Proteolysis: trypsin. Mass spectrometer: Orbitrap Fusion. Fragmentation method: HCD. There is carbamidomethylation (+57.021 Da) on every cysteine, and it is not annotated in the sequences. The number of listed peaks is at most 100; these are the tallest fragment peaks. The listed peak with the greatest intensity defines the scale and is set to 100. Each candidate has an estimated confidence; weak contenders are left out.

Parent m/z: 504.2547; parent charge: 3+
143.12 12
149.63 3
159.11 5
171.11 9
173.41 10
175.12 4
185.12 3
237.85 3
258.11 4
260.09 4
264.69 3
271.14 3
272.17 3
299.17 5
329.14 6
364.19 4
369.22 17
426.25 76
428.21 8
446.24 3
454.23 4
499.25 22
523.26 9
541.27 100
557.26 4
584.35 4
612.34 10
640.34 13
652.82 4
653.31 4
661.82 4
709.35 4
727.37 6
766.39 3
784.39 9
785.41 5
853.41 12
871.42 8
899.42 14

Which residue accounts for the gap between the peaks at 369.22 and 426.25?
Difference 57.03, in line with glycine (G) (residue mass 57.02).

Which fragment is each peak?
175.12 y1 | 272.17 y2 | 369.22 y3 | 185.12 y3²⁺ | 426.25 y4 | 541.27 y5 | 271.14 y5²⁺ | 640.34 y6 | 364.19 y7²⁺ | 899.42 y9 | 171.11 b2 | 299.17 b3 | 428.21 b4 | 499.25 b5 | 612.34 b6 | 727.37 b7 | 784.39 b8 | 871.42 b9 | 523.26 y5-H2O | 766.39 y8-H2O | 661.82 y13-H2O²⁺ | 709.35 b7-H2O | 853.41 b9-H2O | 143.12 a2 | 258.11 internal QE | 260.09 internal DGS | 329.14 internal QEA

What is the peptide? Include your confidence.
#1 AVQEAIDGSVDGPPR, 99%

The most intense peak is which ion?
The ion at m/z 541.27 is y5, corresponding to the last 5 residues (DGPPR), charge 1+.